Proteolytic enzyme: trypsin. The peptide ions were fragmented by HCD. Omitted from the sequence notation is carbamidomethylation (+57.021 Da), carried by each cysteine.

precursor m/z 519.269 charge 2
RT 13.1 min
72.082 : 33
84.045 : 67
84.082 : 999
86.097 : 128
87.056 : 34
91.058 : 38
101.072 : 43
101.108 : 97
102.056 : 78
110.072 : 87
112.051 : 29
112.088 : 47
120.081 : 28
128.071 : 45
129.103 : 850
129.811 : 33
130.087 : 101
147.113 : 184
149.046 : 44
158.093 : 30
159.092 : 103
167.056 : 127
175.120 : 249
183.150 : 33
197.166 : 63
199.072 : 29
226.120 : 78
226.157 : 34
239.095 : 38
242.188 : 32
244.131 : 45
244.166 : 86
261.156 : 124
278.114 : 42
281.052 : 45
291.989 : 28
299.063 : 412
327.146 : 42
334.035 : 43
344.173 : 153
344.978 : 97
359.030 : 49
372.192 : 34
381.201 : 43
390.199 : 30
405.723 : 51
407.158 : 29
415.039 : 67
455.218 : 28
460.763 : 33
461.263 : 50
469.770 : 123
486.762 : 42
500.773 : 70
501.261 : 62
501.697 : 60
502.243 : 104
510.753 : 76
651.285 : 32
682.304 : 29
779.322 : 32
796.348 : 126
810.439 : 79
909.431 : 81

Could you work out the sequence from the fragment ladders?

Taking the precursor at m/z 519.269 with its charge of 2+, we get a neutral mass of 1036.523 Da.

y-ion series, C-terminus onward, starting at 19.018 (water plus a proton):
y1 147.113: +128.095 = K
y2 261.156: +114.043 = N
y3 390.199: +129.043 = E
y5 682.304: +292.105 = possibly E + Y
y6 796.348: +114.044 = N
y7 909.431: +113.083 = L/I
From the last y ion to the intact peptide (MH+): 128.10 = K

That gives KLN{292.105}ENK; these steps do not settle the rest. Each L may be isoleucine.

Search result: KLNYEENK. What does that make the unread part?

Gap 292.105 -> YE (292.106)
Total: 1036.519 Da calculated, 1036.523 Da from the precursor.

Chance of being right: 0.99
Fragment ions: imm. E-H2O 84.045, imm. K-NH3 84.082, imm. L/I 86.097, imm. N 87.056, a1 101.108, imm. E 102.056, y1-H2O 129.103, y1-NH3 130.087, y1 147.113, b2 242.188, y2-NH3 244.131, y2 261.156, y3-H2O 372.192, y3 390.199, y7++ 455.218, prec-NH3++ 510.753, y5 682.304, y6-NH3 779.322, y6 796.348, y7 909.431